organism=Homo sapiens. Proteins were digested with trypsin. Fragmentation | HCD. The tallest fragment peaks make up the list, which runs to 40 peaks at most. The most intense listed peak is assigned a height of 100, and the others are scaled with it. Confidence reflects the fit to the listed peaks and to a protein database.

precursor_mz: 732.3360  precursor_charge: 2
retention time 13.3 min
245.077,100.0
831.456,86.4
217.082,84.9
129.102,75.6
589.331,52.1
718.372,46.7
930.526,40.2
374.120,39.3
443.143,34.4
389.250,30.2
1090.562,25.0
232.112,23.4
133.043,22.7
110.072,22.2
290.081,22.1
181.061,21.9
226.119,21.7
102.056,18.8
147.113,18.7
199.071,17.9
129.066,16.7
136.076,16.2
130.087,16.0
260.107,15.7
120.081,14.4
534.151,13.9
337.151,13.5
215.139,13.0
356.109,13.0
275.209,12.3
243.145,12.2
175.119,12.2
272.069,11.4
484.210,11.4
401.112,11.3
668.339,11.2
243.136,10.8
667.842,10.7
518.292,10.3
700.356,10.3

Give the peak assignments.
147.11 = y1 +K, 275.21 = y2 +K, 389.25 = y3 +N, 518.29 = y4 +E, 589.33 = y5 +A, 718.37 = y6 +E, 831.46 = y7 +L, 930.53 = y8 +V, 1090.56 = y9 +C(cam), 245.08 = b2 +DE, 374.12 = b3 +E, 534.15 = b4 +C(cam), 129.10 = y1-H2O, 130.09 = y1-NH3, 700.36 = y6-H2O, 356.11 = b3-H2O, 217.08 = a2, 215.14 = internal-LE-CO, 232.11 = internal-C(cam)V-CO, 243.14 = internal-LE, 243.15 = internal-NK, 260.11 = internal-C(cam)V, 272.07 = internal-EC(cam)-H2O, 290.08 = internal-EC(cam), 102.06 = imm(E), 133.04 = imm(C(cam))

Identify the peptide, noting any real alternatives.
{"DEEC(cam)VLEAENKK": "99%"}

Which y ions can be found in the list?
y1, y2, y3, y4, y5, y6, y7, y8 and y9.